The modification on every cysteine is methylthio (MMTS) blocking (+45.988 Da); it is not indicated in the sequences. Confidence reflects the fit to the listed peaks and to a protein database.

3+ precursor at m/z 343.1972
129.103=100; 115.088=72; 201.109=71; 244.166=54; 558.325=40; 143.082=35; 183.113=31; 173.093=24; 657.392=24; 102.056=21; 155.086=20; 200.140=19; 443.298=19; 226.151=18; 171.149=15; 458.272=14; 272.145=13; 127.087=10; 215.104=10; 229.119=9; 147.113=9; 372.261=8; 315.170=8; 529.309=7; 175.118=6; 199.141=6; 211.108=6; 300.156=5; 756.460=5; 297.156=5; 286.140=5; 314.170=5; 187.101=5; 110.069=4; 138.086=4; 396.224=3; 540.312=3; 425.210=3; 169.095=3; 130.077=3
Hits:
  AAEVVDAKPK (confidence 99%)
Monoisotopic mass: 1026.5710 Da; Bonds covered: 8 of 9; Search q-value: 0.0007; Observed mass: 1026.570 Da; Order not shown by the fragments: none
Annotated peaks:
129.103 y1-H2O
115.088 a2
244.166 y2
558.325 y5
143.082 b2
657.392 y6
102.056 Imm-E
443.298 y4
147.113 y1
372.261 y3
300.156 int AEV
756.460 y7
286.140 int VDA
314.170 int VVD
540.312 y5-H2O

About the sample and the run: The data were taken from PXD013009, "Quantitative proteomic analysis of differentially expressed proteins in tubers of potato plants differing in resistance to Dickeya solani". Source species: Solanum tuberosum. The proteins had been digested by trypsin. These spectra were measured on Q Exactive.